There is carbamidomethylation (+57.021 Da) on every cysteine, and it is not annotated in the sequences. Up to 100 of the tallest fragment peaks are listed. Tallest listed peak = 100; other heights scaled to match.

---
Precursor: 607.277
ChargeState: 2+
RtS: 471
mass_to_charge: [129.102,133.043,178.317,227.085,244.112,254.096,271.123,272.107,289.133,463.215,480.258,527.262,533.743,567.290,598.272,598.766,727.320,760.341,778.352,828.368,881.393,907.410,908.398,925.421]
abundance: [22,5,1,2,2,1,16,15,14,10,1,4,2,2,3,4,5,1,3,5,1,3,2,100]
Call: CKECDKAFR
Probability correct: 0.85
Mods: only the fixed ones
Elemental formula: C49H80N16O16S2
Theoretical neutral mass: 1212.5380 Da
Backbone bonds with an ion: 2 of 8
Stretches of unproven order: E3-R9
Identified fragments: 925.421: y7, 463.215: y7^2, 527.262: y8^2, 289.133: b2, 778.352: y6-18, 907.410: y7-18, 908.398: y7-17, 271.123: b2-18, 272.107: b2-17, 133.043: a1, 598.272: precursor-18^2, 598.766: precursor-17^2

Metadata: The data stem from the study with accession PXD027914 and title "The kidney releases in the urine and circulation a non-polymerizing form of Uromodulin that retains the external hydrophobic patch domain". Sample origin: Homo sapiens. The sample: method: Orbitrap Fusion Lumos, trypsin digest, EThcD. Cleavage enzyme: trypsin. For these spectra the fragmentation method was HCD.